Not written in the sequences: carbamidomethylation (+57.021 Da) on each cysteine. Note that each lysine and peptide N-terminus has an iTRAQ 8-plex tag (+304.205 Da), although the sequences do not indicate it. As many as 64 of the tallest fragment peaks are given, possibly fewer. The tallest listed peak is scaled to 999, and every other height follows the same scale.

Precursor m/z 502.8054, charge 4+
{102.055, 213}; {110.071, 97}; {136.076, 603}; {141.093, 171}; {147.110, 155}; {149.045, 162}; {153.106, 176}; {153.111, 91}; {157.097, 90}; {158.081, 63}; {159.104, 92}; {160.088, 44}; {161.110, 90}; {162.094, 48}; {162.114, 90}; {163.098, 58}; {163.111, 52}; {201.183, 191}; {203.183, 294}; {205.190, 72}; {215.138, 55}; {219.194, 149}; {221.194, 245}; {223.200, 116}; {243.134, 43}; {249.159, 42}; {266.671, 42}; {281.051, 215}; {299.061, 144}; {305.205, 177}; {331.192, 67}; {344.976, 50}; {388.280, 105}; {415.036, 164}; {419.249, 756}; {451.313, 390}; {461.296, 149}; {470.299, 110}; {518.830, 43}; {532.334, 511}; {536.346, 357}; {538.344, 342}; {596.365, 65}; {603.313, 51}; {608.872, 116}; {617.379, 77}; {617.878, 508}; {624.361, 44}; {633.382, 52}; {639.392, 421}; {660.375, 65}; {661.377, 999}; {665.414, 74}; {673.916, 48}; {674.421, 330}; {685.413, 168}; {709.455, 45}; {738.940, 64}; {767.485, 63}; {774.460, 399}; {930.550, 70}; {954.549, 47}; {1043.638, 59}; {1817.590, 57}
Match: NLEIYKTSK
How sure: 0.99
Molecular formula: C70[13C]21H154N21[15N]3O25
Theoretical neutral mass: 2007.2133 Da
Mass error: -10.3 ppm
Intensity explained: 61%
Neutral mass: 2007.192 Da
Peaks accounted for: 451.313 (y1), 538.344 (y2), 639.392 (y3), 536.346 (y4(2+)), 617.878 (y5(2+)), 674.421 (y6(2+)), 738.940 (y7(2+)), 419.249 (b1), 532.334 (b2), 661.377 (b3), 774.460 (b4), 685.413 (b6(2+)), 608.872 (y5-18(2+)), 665.414 (y6-18(2+)), 633.382 (a3), 215.138 (internal LE-28), 243.134 (internal LE), 596.365 (internal YK), 709.455 (internal IYK), 102.055 (immonium E), 136.076 (immonium Y), 305.205 (intact tag)

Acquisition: Source species: Phaeodactylum tricornutum. Sample conditions: material: cells; fraction: fraction 1. Mass spectrometer: LTQ Orbitrap Velos.